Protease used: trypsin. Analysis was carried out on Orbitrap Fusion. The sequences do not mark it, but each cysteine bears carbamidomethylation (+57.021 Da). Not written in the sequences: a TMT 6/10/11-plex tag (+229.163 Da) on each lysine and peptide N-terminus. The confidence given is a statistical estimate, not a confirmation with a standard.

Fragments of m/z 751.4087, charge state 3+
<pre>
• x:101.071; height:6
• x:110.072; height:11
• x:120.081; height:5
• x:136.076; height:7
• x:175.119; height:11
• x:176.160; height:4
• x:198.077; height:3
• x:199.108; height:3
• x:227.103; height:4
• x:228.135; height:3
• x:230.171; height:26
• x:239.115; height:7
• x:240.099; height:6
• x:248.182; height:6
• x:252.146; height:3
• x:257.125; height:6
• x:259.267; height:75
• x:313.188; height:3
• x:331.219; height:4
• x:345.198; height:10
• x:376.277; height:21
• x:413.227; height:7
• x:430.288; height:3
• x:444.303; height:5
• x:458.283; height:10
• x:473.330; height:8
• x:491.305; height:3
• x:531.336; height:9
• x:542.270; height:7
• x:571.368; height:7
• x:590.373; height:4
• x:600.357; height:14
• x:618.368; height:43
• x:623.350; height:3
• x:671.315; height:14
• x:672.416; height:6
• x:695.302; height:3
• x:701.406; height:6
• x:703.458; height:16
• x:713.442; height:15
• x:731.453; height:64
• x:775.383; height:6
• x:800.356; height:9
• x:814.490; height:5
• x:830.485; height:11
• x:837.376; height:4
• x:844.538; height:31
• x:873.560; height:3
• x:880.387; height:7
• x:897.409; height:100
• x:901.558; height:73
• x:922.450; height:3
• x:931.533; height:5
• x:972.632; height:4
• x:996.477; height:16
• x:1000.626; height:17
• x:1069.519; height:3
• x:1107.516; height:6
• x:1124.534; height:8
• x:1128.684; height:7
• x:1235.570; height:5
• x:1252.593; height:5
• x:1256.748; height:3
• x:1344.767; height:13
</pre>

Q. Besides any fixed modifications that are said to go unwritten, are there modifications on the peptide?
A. No, nothing to report.

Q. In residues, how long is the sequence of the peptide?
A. A total of 18 residues.

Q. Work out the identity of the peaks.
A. 101.071 = imm. Q, 110.072 = imm. H, 175.119 = y1, 199.108 = int. PE-CO, 227.103 = int. PE, 228.135 = int. VQ, 230.171 = whole tag, 239.115 = int. TH, 257.125 = int. QQ, 331.219 = b1, 413.227 = y3, 444.303 = b2, 531.336 = b3, 542.270 = y4, 590.373 = a4, 600.357 = b4-H2O, 618.368 = b4, 671.315 = y5, 703.458 = a5, 713.442 = b5-H2O, 731.453 = b5, 800.356 = y6, 844.538 = b6, 873.560 = a7, 880.387 = y7-NH3, 897.409 = y7, 901.558 = b7, 972.632 = a8, 996.477 = y8, 1000.626 = b8, 1107.516 = y9-NH3, 1124.534 = y9, 1128.684 = b9, 1235.570 = y10-NH3, 1252.593 = y10, 1256.748 = b10

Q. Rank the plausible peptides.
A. TLSSIIGVQQVPEEETHR (confidence 99%)

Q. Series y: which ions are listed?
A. y1, y3, y4, y5, y6, y7, y8, y9 and y10.

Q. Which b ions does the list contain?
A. b1, b2, b3, b4, b5, b6, b7, b8, b9 and b10.

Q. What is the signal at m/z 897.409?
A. m/z 897.409 is due to y7, that is, the last 7 residues (PEEETHR), charge 1+.

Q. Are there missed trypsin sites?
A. No, none.